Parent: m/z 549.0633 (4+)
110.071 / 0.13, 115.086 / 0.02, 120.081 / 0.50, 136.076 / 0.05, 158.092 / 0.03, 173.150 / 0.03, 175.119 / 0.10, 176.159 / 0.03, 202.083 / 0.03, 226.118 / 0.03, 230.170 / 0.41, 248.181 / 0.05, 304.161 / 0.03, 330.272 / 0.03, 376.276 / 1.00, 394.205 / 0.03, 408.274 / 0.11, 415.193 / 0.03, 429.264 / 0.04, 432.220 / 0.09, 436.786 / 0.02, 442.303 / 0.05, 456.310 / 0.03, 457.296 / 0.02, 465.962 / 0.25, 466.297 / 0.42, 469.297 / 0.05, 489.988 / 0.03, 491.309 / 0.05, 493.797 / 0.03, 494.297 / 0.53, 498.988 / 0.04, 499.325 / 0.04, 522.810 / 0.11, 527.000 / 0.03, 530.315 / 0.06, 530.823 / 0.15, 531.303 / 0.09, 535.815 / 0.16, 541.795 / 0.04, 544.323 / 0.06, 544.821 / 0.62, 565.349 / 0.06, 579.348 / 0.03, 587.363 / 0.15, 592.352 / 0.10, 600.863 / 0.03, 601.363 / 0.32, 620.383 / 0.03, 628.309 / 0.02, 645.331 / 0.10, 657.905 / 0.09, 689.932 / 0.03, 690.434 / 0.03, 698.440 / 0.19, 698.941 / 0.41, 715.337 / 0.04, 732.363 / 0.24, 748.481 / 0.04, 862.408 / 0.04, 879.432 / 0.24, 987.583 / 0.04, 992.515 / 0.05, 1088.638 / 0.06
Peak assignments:
175.119  y1
304.161  y2
432.220  y3
645.331  y5
732.363  y6
879.432  y7
992.515  y8
408.274  b3^2+
436.786  b4^2+
987.583  b5
494.297  b5^2+
1088.638  b6
544.821  b6^2+
601.363  b7^2+
657.905  b8^2+
158.092  y1-NH3
415.193  y3-NH3
628.309  y5-NH3
715.337  y6-NH3
862.408  y7-NH3
535.815  b6-H2O^2+
202.083  int(SN)
120.081  F immonium
230.170  intact tag
Candidates, best first:
1. [TMT6plex]-K[TMT6plex]IDGDTIIFSNVQER (almost certain)
Calculated monoisotopic mass: 2192.2207 Da | Share of listed intensity explained: 49% | Backbone bonds with an ion: 11 of 14 | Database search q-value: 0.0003 | Protein match: Neuronal cell adhesion molecule (NRCAM, Q92823)

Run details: This sample is of Homo sapiens origin. Vitreous lysed with protease and phosphatase inhibitors, acetone-precipitated, trypsin-digested, TMT-labelled, high-pH RP fractionated into 9 fractions, IMAC phosphopeptide enrichment; nanoLC-MS/MS on Orbitrap Exploris 480 with FAIMS, DDA HCD. Experimental condition: material: vitreous humor. The peptides result from digestion with trypsin. Which instrument and fragmentation? Orbitrap Exploris 480 and HCD.